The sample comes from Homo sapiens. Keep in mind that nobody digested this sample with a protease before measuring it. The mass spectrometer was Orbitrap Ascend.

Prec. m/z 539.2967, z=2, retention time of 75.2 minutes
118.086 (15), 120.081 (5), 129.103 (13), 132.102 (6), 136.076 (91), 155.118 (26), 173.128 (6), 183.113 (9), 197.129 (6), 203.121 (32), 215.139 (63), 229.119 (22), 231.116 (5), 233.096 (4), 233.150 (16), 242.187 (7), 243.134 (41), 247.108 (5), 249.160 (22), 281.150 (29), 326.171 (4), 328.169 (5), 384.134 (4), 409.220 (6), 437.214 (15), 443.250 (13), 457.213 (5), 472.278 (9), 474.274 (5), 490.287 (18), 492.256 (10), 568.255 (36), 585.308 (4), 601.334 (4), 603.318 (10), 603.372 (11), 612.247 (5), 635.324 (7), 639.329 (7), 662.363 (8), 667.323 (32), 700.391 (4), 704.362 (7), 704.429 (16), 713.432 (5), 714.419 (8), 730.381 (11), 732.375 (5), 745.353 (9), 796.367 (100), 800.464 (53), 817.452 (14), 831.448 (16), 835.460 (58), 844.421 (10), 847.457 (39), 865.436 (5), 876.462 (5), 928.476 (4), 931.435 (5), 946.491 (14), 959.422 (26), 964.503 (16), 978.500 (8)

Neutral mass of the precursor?
Take the m/z, subtract 1.00728, multiply what remains by 2, and you get 1076.579 Da.

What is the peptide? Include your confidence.
LEMTIKETI
Probability correct: 0.99

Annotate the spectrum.
  132.102 y1
  215.139 a2
  233.150 y2
  243.134 b2
  457.213 b4-H2O
  472.278 y4-H2O
  474.274 int(MTIK)
  490.287 y4
  603.372 y5
  817.452 y7-H2O
  835.460 y7
  928.476 b8-H2O
  946.491 b8
  964.503 y8

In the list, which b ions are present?
b2 and b8.

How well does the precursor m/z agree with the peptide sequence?
Theoretical m/z 539.2967; mass error +0.1 ppm.

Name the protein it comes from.
Golgin subfamily A member 4 (GOLGA4, Q13439), residues 2012 to 2020.